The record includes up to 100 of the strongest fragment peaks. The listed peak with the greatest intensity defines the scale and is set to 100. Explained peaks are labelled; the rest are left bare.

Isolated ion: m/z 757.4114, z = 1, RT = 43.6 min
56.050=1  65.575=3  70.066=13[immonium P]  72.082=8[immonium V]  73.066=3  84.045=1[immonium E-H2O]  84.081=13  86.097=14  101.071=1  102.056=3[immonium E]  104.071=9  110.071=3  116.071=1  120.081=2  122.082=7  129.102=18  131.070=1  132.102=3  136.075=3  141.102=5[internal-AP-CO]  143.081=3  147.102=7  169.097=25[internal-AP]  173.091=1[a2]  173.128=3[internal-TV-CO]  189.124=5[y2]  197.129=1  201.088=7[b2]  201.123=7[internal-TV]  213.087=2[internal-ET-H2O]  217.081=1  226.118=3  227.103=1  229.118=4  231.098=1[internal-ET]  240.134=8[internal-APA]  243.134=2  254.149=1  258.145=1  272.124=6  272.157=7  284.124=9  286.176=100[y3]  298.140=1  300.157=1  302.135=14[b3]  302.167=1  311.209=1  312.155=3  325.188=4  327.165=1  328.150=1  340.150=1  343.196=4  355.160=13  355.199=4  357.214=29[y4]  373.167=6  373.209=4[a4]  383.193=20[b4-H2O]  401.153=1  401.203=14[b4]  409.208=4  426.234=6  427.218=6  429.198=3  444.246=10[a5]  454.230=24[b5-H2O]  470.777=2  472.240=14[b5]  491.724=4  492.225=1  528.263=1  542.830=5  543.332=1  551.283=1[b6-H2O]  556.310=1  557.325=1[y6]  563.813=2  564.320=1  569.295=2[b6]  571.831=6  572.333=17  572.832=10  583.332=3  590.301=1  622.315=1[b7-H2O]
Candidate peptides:
#1 AETVAPAV | 99%
Modified residues: none
Theoretical neutral mass: 756.4018 Da
Error: +3.1 ppm
Matched intensity: 57%
Protein's organism: Homo sapiens
Measured neutral mass: 756.404 Da

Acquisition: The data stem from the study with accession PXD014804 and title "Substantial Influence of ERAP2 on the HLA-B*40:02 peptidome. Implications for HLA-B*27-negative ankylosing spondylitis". The specimen is from Homo sapiens. The sample: strain: HMy2.C1R transfected with HLA-B*40:02; material: B lymphoblastoid cells; extract: HLA class I-bound peptides (W6/32 immunoaffinity, acid elution). The workflow contained no protease digestion step. Fragmentation by HCD; spectra measured on Q Exactive.